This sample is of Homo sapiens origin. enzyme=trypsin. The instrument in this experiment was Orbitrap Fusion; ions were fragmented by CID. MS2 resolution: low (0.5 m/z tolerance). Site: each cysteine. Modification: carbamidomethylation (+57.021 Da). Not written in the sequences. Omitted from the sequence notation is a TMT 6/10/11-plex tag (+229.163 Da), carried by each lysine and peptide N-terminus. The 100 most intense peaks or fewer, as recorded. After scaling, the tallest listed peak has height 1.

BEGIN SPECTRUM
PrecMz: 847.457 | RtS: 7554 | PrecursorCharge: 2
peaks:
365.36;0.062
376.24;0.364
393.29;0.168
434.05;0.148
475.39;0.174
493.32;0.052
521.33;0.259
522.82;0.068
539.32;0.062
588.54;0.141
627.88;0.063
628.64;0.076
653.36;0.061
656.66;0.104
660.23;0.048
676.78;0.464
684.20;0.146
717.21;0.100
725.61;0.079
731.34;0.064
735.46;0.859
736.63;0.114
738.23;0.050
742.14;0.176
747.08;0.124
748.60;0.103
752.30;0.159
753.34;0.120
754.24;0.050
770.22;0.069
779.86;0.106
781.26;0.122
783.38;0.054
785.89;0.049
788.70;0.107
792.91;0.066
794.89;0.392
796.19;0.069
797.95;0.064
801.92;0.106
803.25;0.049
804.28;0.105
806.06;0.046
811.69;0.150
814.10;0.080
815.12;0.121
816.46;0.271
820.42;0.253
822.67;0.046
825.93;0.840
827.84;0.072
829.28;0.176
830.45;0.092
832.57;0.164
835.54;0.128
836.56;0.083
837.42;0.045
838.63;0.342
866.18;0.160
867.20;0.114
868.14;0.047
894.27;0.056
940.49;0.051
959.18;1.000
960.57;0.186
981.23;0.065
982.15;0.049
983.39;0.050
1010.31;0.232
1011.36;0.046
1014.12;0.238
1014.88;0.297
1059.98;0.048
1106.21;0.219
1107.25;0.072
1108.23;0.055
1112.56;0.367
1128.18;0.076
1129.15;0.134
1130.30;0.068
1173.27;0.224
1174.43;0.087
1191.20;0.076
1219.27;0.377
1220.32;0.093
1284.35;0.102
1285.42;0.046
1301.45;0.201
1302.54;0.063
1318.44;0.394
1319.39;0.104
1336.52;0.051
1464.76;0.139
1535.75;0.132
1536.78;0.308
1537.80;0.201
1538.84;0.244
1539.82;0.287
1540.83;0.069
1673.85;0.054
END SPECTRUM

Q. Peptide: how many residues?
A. The peptide is 9 residues long.

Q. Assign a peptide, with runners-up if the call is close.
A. YQYCDFLVK [confident]

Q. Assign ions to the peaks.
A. 959.18 b5 | 735.46 y4 | 1318.44 b8 | 1219.27 b7 | 376.24 y1 | 838.63 precursor-H2O^2 | 521.33 b2 | 1010.31 y6 | 1173.27 y7 | 1106.21 b6 | 1301.45 y8 | 684.20 b3 | 736.63 y4+i | 1319.39 b8+i | 1284.35 y8-NH3 | 1220.32 b7+i | 1174.43 y7+i | 1107.25 b6+i | 1302.54 y8+i | 1285.42 y8-NH3+i | 1011.36 y6+i

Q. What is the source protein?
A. Mediator of RNA polymerase II transcription subunit 20 (MED20, Q9H944), residues 117 to 125.

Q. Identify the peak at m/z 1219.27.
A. The ion at m/z 1219.27 is b7, corresponding to the first 7 residues (YQYCDFL), charge 1+.

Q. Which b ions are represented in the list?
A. b2, b3, b5, b6, b7 and b8.